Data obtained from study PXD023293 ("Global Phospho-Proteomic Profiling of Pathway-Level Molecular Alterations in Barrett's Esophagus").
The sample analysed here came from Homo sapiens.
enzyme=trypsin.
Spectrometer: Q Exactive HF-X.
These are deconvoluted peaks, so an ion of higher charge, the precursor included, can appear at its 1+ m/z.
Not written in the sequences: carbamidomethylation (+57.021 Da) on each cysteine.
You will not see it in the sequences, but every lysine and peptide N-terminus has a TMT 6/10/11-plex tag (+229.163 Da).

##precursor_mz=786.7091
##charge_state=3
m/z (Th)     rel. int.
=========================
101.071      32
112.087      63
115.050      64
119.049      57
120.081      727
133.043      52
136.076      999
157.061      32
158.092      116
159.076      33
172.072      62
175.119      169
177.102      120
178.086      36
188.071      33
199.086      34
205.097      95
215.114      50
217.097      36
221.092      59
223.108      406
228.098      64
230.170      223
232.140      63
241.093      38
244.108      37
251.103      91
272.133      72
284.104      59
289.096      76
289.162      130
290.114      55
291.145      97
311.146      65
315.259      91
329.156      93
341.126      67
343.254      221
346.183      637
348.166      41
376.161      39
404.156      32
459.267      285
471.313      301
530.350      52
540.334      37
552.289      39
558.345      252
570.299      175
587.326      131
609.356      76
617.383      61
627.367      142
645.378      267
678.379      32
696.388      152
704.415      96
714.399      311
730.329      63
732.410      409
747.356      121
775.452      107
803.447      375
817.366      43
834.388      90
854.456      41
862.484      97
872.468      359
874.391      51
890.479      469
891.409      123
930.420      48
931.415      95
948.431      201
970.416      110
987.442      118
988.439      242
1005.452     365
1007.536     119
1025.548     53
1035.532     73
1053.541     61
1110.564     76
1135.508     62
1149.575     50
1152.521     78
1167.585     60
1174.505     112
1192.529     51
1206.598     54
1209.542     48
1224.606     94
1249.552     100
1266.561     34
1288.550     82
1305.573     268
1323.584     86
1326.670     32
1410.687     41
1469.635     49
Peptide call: no peptide assigned